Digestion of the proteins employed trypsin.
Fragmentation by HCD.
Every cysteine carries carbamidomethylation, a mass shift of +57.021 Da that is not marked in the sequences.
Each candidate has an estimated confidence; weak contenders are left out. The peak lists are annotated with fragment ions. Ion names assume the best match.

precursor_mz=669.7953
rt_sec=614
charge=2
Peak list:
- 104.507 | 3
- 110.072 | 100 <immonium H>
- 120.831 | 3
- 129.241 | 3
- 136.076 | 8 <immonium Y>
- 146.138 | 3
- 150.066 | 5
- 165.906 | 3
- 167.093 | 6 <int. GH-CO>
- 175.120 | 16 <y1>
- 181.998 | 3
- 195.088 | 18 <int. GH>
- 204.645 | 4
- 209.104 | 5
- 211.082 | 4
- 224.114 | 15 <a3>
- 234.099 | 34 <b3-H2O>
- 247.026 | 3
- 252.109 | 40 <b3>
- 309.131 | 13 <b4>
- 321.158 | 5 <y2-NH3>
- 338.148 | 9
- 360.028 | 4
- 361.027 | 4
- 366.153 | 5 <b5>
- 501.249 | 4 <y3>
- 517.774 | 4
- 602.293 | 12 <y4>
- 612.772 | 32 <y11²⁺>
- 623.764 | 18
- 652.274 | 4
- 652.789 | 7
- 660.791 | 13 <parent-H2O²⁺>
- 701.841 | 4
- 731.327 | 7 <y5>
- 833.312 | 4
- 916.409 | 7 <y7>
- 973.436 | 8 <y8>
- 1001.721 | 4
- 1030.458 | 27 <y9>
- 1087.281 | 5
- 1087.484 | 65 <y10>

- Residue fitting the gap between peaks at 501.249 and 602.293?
  The gap is 101.044, which matches threonine (T), residue mass 101.048.

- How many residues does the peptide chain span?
  13 residues long.

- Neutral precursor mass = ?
  Take the m/z, subtract 1.00728, multiply what remains by 2, and you get 1337.576 Da.

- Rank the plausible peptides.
  GGHGGGGQETYYR - 0.99

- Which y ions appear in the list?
  y1, y3, y4, y5, y7, y8, y9, y10 and y11.

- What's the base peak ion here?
  That peak, m/z 110.072, is immonium H: the immonium ion of histidine.